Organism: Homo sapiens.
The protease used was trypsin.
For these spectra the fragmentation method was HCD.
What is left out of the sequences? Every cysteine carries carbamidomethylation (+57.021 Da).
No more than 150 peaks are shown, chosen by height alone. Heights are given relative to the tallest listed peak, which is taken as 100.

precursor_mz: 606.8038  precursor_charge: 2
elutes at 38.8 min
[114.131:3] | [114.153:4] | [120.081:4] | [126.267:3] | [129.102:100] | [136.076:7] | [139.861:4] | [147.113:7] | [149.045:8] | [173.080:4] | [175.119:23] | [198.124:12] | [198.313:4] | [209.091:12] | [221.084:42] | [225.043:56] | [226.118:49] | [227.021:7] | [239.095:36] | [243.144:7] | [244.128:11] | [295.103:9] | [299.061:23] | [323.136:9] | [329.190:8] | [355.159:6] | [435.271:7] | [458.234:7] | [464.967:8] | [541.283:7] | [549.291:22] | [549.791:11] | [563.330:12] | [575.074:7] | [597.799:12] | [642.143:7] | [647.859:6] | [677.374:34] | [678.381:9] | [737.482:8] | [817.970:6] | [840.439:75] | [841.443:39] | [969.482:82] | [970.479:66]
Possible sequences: {"N(+0.98)KEYNQFLR": "confident"}
Mass error: -0.4 ppm | Explained intensity: 53% | Source protein: Centrosome and spindle pole-associated protein 1 (CSPP1, Q1MSJ5) | Residues: 180-188 | Measured neutral mass: 1211.593 Da
Peak identities: y7 969.482 | y6 840.439 | y7 13C 970.479 | b2-H2O 226.118 | y6 13C 841.443 | y5 677.374 | y1 175.119 | y8 2+ 549.291 | y4 563.330 | p-H2O 2+ 597.799 | y8 2+ 13C 549.791 | b2 244.128 | y5 13C 678.381 | y3 435.271 | Y immonium 136.076 | b3-H2O 355.159 | F immonium 120.081